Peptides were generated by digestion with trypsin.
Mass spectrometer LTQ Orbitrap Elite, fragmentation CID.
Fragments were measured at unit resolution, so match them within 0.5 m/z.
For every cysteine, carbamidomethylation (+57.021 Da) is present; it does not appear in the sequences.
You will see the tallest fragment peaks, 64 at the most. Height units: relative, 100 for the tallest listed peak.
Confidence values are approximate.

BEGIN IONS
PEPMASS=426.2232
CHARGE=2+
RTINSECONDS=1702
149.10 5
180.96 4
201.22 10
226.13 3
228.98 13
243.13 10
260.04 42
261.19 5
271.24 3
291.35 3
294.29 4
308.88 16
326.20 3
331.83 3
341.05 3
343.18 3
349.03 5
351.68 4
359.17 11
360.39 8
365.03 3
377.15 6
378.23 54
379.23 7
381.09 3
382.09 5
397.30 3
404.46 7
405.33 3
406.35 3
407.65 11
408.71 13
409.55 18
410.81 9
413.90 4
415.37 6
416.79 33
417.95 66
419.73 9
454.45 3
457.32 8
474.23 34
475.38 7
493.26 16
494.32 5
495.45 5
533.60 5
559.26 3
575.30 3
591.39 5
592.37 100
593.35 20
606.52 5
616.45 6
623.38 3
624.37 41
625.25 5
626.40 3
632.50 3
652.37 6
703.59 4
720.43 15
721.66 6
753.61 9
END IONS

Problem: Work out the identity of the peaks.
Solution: 243.13 is b2-NH3; 260.04 is b2; 359.17 is b3; 378.23 is y3; 379.23 is y3 iso1; 416.79 is precursor-H2O 2+; 474.23 is b4; 475.38 is b4 iso1; 493.26 is y4; 494.32 is y4 iso1; 575.30 is y5-NH3; 592.37 is y5; 593.35 is y5 iso1; 720.43 is y6

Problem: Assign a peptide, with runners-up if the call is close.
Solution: MQVDPQK[Label:13C(6)]
Confidence: confident
Competing matches: none

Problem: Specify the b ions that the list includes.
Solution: b2, b3 and b4.

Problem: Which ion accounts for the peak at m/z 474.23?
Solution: Peak m/z 474.23 -> b4: the first 4 residues (MQVD), charge 1+.